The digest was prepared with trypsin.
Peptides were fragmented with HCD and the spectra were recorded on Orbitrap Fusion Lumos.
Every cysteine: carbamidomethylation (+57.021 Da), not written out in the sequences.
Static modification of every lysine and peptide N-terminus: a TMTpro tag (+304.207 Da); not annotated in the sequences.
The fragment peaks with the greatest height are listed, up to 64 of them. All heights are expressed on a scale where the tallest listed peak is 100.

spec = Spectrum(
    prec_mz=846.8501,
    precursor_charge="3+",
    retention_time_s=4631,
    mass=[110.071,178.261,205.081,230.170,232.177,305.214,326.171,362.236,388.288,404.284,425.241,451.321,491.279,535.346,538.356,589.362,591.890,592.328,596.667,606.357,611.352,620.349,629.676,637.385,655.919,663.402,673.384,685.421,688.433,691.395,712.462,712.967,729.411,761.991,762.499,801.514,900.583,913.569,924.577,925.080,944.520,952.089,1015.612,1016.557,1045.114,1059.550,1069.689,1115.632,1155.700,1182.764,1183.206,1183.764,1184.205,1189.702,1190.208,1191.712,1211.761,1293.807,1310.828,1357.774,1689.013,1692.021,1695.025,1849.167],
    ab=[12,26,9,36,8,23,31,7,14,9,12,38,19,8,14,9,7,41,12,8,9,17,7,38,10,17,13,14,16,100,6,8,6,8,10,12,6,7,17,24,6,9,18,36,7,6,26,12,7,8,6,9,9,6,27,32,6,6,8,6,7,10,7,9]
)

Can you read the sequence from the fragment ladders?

For the precursor at m/z 846.8501 in charge state 3+, the neutral mass is 2537.528 Da.

y series | from C-terminus | start H2O + H+ (19.018):
y1 451.321: +432.303 = K(+304.21)
y 637.385: +186.064 = a gap (could be W, or A + D, or E + G, in either order)
y 1069.689: +432.304 = K(+304.21)
y 1182.764: +113.075 = L/I
y 1310.828: +128.064 = Q
From the last y ion to the whole peptide (MH+): 1227.71 = a stretch that the mass alone does not identify

Here is the b series, read from the N-terminus and starting from a proton (1.007):
b1 362.236: +361.229 = G with the terminal +304.21
b2 491.279: +129.043 = E
b3 592.328: +101.049 = T
b4 691.395: +99.067 = V
b 1016.557: +325.162 = a stretch that the mass alone does not identify
b 1115.632: +99.075 = V

From b 1115.632, y 1310.828 and the neutral mass: 113.08 = L/I

From these steps alone: GETV(325.162 Da)VLQLK(186.064 Da)K. I and L are not distinguished.

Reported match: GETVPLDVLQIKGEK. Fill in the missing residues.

PLD accounts for the 325.162 gap (calc. 325.164).
GE accounts for the 186.064 gap (calc. 186.064).
Whole peptide: calculated 2537.525 Da, measured 2537.528.

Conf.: 0.99
Fragment ions:
- 305.21: cleaved tag
- 326.17: PLD internal
- 362.24: b1
- 425.24: VPLD internal
- 451.32: y1
- 491.28: b2
- 535.35: y4++
- 591.89: y5++
- 592.33: b3
- 637.39: y3
- 655.92: y6++
- 663.40: a4
- 673.38: b4-H2O
- 691.40: b4
- 712.46: y7++
- 712.97: y7++ iso1
- 761.99: y8++
- 762.50: y8++ iso1
- 924.58: y11++
- 925.08: y11++ iso1
- 1016.56: b7
- 1069.69: y4
- 1115.63: b8
- 1182.76: y5
- 1183.76: y5 iso1
- 1293.81: y6-NH3
- 1310.83: y6